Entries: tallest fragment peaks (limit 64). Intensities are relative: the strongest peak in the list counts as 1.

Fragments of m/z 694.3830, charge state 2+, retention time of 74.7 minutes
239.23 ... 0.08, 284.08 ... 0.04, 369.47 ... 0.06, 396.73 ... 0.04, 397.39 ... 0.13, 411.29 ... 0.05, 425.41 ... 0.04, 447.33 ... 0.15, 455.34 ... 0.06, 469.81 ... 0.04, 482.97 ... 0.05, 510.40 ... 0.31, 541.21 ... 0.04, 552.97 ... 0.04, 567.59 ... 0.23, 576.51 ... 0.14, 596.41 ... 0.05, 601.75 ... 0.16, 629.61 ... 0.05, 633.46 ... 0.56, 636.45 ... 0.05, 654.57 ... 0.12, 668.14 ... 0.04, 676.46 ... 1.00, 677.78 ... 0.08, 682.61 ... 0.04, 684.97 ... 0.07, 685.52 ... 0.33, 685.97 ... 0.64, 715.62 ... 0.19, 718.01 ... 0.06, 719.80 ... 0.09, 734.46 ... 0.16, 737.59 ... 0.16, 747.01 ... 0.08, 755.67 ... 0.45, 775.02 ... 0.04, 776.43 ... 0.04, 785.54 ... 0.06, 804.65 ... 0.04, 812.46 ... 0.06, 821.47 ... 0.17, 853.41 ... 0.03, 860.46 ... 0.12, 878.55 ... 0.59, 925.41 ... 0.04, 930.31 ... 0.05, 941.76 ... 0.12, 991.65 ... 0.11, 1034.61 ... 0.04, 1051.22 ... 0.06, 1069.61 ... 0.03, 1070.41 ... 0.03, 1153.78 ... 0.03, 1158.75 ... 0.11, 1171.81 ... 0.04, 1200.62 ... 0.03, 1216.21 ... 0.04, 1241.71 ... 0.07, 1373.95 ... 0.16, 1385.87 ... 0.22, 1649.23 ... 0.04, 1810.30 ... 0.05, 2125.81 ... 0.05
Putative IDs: {"IAVLLGSTGENDAK": "99%"}
Calculated mass: 1386.7355 Da
Error: +11.5 ppm
Intensity explained: 50%
Bond coverage: 9 of 13
From protein: Extracellular solute-binding protein, family 3 (dnl_38770, A0A975GHP0)
Protein positions: 146-159
Organism: Desulfonema limicola
Measured neutral mass: 1386.751 Da
Fragment annotation:
mz,ion
369.47,a4
397.39,b4
411.29,y8 2+
447.33,y4
510.40,b5
552.97,y11 2+
567.59,b6
576.51,y5
633.46,y6
636.45,b7-H2O
654.57,b7
685.52,precursor-H2O 2+
734.46,y7
737.59,b8-H2O
755.67,b8
821.47,y8
860.46,y9-H2O
878.55,y9
941.76,b10
991.65,y10
1153.78,b12-NH3
1241.71,b13

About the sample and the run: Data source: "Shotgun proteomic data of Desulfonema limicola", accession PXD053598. Sample: Desulfonema limicola str. Jadebusen. Cleavage enzyme: trypsin. These spectra were measured on Bruker Daltonics amaZon series. Expect fragment mass errors of up to 0.5 m/z.